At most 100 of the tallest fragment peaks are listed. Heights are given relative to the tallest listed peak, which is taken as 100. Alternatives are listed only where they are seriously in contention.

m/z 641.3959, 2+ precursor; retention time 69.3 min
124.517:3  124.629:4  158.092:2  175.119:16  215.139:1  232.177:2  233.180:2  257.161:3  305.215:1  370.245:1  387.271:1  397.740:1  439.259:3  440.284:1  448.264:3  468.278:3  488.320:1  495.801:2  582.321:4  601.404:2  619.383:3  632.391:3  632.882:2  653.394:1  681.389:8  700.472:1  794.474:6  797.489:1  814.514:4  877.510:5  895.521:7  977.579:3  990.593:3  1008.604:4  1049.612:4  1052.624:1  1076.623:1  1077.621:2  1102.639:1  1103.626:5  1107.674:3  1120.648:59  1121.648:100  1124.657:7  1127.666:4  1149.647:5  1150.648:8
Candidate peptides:
- (+304.21)-YNVLTLVR, 99%
Mods: a TMTpro tag on the N-terminus
Elemental formula: C53[13C]7H101N13[15N]2O15
Error: -0.4 ppm
Share of listed intensity explained: 28%
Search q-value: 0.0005
From protein: Ryanodine receptor 2 (Ryr2, E9Q401)
Organism: Mus musculus
Measured neutral mass: 1280.777 Da
Annotated peaks: {"y1": 175.119, "b3": 681.389, "b5": 895.521, "b4": 794.474, "b5-H2O": 877.510, "y7": 814.514, "b6": 1008.604, "b2": 582.321, "b7": 1107.674, "prec-H2O++": 632.391, "b1": 468.278, "b6-H2O": 990.593, "y2-NH3": 257.161, "y1-NH3": 158.092, "y5": 601.404, "prec-NH3++": 632.882, "y4": 488.320, "cleaved tag": 305.215, "y6": 700.472, "y3-NH3": 370.245, "a3": 653.394, "y3": 387.271, "y7-NH3": 797.489, "a1": 440.284}

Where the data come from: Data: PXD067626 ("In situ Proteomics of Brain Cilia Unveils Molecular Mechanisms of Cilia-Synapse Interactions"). Source species: Mus musculus. Recorded for this sample: extract: streptavidin-enriched biotinylated proteins; fraction: fraction 10. Protease: trypsin. The data were collected using HCD fragmentation.